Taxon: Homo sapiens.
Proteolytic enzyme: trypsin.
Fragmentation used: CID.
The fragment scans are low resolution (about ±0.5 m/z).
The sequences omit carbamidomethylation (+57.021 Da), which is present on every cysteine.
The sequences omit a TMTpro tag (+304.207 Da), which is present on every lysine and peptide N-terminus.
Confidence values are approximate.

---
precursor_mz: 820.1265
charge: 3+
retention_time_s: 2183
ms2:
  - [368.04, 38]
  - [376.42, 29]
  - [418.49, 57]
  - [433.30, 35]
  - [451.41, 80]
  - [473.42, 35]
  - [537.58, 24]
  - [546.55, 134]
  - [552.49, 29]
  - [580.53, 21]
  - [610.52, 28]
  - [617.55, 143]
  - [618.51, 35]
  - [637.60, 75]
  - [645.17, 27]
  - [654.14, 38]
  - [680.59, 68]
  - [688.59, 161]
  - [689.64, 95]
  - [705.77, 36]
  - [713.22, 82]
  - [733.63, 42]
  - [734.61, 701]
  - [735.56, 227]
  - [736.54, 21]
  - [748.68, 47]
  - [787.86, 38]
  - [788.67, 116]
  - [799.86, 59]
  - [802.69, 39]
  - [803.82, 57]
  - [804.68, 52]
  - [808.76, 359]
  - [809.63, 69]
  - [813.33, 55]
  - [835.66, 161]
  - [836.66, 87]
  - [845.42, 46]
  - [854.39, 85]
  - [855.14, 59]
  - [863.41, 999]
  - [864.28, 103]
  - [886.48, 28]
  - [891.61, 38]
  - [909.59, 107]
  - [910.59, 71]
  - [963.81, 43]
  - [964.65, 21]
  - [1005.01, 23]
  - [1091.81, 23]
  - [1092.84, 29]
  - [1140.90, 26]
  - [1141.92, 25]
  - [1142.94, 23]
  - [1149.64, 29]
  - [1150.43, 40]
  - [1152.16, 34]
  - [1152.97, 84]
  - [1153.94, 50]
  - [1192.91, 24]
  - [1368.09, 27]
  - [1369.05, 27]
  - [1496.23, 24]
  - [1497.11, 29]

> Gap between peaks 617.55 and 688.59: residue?
Here the gap is 71.04, a match for alanine (A) with its residue mass of 71.04.

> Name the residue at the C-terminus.
The residue is lysine (K).

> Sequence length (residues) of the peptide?
The peptide has 20 residues.

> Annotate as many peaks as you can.
* 376.42 = b1
* 418.49 = y5^2+
* 451.41 = y1
* 546.55 = b3
* 580.53 = y2
* 610.52 = y9^2+
* 617.55 = b4
* 618.51 = b4 isotope
* 637.60 = y3
* 654.14 = y10^2+
* 688.59 = b5
* 713.22 = b13^2+
* 734.61 = y4
* 735.56 = y4 isotope
* 748.68 = b14^2+
* 788.67 = a6
* 835.66 = y5
* 836.66 = y5 isotope
* 854.39 = b16-18^2+
* 863.41 = b16^2+
* 963.81 = y6
* 964.65 = y6 isotope
* 1091.81 = y8
* 1152.97 = b10
* 1153.94 = b10 isotope

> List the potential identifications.
AGLAAQPPAASQGAQTPGEK, probability 99%

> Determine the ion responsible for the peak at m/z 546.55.
m/z: 546.55 | Ion: b3 | Description: the first 3 residues (AGL), charge 1+